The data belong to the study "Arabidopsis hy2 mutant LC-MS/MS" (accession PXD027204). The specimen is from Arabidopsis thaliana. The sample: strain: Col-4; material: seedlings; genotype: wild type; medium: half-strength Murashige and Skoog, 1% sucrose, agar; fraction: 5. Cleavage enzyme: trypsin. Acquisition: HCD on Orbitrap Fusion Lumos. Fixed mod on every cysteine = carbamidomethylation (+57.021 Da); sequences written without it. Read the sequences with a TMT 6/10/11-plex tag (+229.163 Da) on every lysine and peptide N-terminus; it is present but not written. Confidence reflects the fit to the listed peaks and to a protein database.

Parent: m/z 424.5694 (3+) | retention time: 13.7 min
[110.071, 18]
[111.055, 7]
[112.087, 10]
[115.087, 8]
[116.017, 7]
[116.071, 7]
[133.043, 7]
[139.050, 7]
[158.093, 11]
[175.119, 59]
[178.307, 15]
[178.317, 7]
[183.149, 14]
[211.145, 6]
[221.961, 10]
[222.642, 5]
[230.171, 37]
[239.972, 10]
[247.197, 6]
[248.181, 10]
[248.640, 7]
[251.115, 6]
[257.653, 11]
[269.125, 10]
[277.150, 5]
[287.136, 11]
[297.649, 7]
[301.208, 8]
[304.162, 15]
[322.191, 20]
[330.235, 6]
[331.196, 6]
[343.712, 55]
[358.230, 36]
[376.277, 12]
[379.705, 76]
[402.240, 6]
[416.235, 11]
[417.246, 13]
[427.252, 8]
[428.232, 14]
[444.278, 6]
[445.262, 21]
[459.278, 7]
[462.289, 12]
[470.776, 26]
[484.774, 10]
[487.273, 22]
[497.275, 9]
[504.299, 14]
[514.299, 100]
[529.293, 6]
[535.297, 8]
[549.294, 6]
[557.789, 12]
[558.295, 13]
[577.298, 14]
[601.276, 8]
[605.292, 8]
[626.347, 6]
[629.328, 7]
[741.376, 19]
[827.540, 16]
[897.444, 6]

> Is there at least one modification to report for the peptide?
Negative.

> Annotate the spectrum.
{"175.119": "y1", "304.162": "y2", "417.246": "y3", "514.299": "y4", "257.653": "y4(2+)", "629.328": "y5", "358.230": "b1", "487.273": "b2", "322.191": "b3(2+)", "379.705": "b4(2+)", "428.232": "b5(2+)", "484.774": "b6(2+)", "549.294": "b7(2+)", "158.093": "y1-NH3", "287.136": "y2-NH3", "497.275": "y4-NH3", "897.444": "y7-NH3", "626.347": "b3-NH3", "741.376": "b4-NH3", "330.235": "a1", "459.278": "a2", "183.149": "internal PI-CO", "211.145": "internal PI", "112.087": "immonium R-NH3", "230.171": "intact tag"}

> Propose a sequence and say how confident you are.
QERDPIER (confident, 99%)